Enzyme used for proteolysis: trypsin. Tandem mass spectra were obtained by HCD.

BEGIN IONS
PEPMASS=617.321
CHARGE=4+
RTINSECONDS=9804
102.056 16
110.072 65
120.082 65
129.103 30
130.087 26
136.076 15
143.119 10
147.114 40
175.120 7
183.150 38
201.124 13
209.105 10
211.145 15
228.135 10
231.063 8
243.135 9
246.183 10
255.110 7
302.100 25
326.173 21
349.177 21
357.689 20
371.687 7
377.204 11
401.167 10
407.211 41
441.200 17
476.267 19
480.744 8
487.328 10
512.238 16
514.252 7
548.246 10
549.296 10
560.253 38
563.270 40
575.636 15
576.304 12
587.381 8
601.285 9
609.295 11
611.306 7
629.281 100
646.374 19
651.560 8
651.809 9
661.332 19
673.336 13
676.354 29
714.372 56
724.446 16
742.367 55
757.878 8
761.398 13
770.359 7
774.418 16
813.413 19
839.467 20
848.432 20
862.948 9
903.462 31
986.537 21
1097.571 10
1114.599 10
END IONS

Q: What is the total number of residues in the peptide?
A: 21 residues long.

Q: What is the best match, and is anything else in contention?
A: DRWGNIPLDDAVQFN[+0.9840]HLEVVK
Probability correct: 99%

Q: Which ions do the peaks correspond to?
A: 102.056 (imm(E)) | 110.072 (imm(H)) | 120.082 (imm(F)) | 129.103 (y1-H2O) | 130.087 (y1-NH3) | 147.114 (y1) | 246.183 (y2) | 255.110 (b2-NH3) | 302.100 (DDA internal) | 326.173 (PLD internal) | 371.687 (b6++) | 401.167 (DDAV internal) | 441.200 (PLDD internal) | 512.238 (PLDDA internal) | 514.252 (RWGN internal) | 575.636 (y15+++) | 587.381 (y5) | 601.285 (a5) | 611.306 (PLDDAV internal) | 629.281 (b5) | 714.372 (a6) | 724.446 (y6) | 742.367 (b6) | 757.878 (y13++) | 839.467 (y7) | 862.948 (y15++) | 986.537 (y8) | 1097.571 (y9-NH3) | 1114.599 (y9)